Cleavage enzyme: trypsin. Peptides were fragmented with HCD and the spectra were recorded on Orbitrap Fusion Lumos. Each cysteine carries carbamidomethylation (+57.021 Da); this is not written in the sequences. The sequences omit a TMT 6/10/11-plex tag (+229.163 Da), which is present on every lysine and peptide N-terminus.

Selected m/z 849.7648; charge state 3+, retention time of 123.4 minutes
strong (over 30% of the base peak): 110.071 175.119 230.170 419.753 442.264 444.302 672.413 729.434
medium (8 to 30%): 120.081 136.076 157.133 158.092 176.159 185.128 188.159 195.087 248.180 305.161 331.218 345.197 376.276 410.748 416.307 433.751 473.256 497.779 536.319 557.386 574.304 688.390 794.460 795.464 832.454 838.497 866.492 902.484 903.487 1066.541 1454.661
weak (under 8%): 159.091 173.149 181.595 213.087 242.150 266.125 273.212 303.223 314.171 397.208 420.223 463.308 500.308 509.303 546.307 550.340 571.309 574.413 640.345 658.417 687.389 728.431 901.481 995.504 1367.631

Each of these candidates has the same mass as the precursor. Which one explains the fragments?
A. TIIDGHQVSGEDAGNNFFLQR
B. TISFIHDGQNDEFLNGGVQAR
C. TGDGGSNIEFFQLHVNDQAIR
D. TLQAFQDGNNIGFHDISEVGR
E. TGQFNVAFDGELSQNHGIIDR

TIIDGHQVSGEDAGNNFFLQR, listed as A.

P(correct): 0.99
Peak annotations: imm(H) (110.07); imm(F) (120.08); y1-NH3 (158.09); y1 (175.12); internal-GH (195.09); cleaved tag (230.17); internal-LQ (242.15); internal-HQ (266.13); a1 (303.22); b1 (331.22); a2 (416.31); b6++ (433.75); b2 (444.30); b7++ (497.78); y4-NH3 (546.31); b3 (557.39); b4 (672.41); b5 (729.43); a6 (838.50); b6 (866.49); y8 (995.50); y9 (1066.54); y12 (1367.63); y13 (1454.66)